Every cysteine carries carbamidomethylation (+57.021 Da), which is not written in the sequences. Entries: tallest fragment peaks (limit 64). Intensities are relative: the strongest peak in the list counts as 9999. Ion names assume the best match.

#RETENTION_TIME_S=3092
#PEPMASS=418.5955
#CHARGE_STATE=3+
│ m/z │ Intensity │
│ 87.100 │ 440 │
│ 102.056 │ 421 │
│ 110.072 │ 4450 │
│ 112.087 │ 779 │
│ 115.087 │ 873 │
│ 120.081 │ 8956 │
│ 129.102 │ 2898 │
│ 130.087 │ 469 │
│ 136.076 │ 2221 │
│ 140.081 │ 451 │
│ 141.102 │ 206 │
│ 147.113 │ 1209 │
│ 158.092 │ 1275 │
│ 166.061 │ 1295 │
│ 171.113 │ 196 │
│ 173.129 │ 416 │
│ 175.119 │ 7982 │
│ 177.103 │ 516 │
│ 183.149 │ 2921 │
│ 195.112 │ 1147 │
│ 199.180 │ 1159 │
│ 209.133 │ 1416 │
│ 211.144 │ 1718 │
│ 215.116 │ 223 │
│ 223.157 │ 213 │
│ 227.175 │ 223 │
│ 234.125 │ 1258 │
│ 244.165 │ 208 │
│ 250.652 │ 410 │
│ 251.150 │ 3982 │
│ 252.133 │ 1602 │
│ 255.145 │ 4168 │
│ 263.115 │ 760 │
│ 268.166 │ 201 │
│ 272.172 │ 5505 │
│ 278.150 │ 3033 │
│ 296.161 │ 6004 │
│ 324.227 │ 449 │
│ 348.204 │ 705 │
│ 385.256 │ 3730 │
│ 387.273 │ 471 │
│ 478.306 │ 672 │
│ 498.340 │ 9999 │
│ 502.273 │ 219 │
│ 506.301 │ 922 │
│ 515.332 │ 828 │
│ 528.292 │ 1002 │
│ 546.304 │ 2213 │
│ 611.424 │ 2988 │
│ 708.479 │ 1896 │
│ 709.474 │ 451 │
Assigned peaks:
110.072	imm. H
112.087	imm. R-17
158.092	y1-17
175.119	y1
183.149	internal PL-28
195.112	internal PP
199.180	internal LL-28
211.144	internal PL
223.157	a2
227.175	internal LL
251.150	b2
255.145	y2-17
272.172	y2
278.150	internal PPT-18
296.161	internal PPT
324.227	internal PLL
348.204	b3
385.256	y3
498.340	y4
506.301	internal PPTPL
528.292	b5-18
546.304	b5
611.424	y5
708.479	y6
Possible peptides:
1. LHPPTPLLLPR, 99%
Chemical formula: C60H100N16O13
Bond coverage: 8 of 10
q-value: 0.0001
Residues whose order the peaks leave open: L1-H2, P4-T5

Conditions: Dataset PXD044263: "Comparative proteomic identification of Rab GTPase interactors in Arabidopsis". Sample origin: Arabidopsis thaliana. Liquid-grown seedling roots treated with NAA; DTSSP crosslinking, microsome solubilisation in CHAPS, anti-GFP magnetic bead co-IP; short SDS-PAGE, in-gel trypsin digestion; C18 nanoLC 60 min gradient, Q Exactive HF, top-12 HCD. Sample conditions: strain: Col-0; material: roots; treatment: naphthyl acetic acid; dose: 5 µM; time: 3 days after treatment (17 days growth); medium: 0.3x Murashige and Skoog, 1% sucrose, liquid; extract: anti-GFP co-immunoprecipitation of crosslinked microsomes. Digestion was done with trypsin.